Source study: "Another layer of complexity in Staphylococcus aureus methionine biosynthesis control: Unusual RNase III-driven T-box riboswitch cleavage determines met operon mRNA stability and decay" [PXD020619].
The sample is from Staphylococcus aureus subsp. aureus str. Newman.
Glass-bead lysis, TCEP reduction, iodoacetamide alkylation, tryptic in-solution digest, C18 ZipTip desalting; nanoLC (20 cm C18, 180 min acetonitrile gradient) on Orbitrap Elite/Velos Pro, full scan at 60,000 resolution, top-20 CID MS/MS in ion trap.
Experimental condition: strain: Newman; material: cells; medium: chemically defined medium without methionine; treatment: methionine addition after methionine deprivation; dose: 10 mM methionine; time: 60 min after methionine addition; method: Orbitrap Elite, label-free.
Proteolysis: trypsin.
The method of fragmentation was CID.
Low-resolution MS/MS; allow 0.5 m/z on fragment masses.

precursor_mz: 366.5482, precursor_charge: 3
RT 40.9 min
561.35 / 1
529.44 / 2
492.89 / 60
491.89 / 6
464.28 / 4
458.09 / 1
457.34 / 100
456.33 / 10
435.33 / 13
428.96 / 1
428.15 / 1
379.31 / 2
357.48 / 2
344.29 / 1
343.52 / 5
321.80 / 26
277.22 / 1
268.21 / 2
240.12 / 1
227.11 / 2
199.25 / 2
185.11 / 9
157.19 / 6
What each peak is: [(321.80, "y5(2+)"), (379.31, "y6(2+) +D"), (457.34, "y8(2+) +GV"), (492.89, "y9(2+) +A"), (185.11, "b2 +IA"), (456.33, "b5 +GVD"), (157.19, "a2")]
Candidate peptides:
* IAGVDIPREK [very strong]
Mods: none | Elemental formula: C48H84N14O15 | Monoisotopic mass: 1096.6241 Da | Precursor mass error: -1.2 ppm | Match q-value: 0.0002 | Organism: Staphylococcus aureus | Observed mass: 1096.623 Da